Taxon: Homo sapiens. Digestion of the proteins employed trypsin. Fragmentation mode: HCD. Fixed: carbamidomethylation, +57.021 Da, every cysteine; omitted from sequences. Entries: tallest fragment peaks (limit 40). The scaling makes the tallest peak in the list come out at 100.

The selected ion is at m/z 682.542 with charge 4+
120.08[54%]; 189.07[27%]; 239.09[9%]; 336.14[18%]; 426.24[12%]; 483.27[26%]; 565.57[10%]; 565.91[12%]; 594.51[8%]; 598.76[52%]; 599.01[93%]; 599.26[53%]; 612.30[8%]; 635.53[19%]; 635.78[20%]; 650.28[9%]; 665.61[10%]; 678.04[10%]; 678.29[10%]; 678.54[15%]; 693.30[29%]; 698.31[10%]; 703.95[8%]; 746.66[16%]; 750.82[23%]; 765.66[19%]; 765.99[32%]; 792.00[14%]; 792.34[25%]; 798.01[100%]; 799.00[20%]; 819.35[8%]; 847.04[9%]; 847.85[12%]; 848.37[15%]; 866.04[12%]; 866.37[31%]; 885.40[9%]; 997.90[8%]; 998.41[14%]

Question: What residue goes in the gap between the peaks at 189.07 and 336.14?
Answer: A difference of 147.07 is observed; it matches phenylalanine (F), residue mass 147.07.

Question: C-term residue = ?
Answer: Arginine [R].

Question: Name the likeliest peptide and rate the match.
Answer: MGFPGKDGQDGHDGDRGDSGEEGPPGR
Assignment confidence: 99%
Lower-ranked matches: n/a

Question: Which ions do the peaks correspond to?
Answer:
- 426.24: y4
- 483.27: y5
- 612.30: y6
- 885.40: y9
- 693.30: y14++
- 750.82: y15++
- 819.35: y16++
- 847.85: y17++
- 565.57: y17+++
- 997.90: y20++
- 665.61: y20+++
- 703.95: y21+++
- 746.66: y22+++
- 765.66: y23+++
- 798.01: y24+++
- 847.04: y25+++
- 635.53: y25++++
- 866.04: y26+++
- 189.07: b2
- 336.14: b3
- 598.76: y12-NH3++
- 678.04: precursor-H2O++++
- 678.29: precursor-NH3++++
- 120.08: F immonium
- 565.91: y17+++ iso1
- 599.26: y12-NH3++ iso1
- 635.78: y25++++ iso1
- 678.54: precursor-NH3++++ iso1
- 765.99: y23+++ iso1
- 866.37: y26+++ iso1
- 998.41: y20++ iso1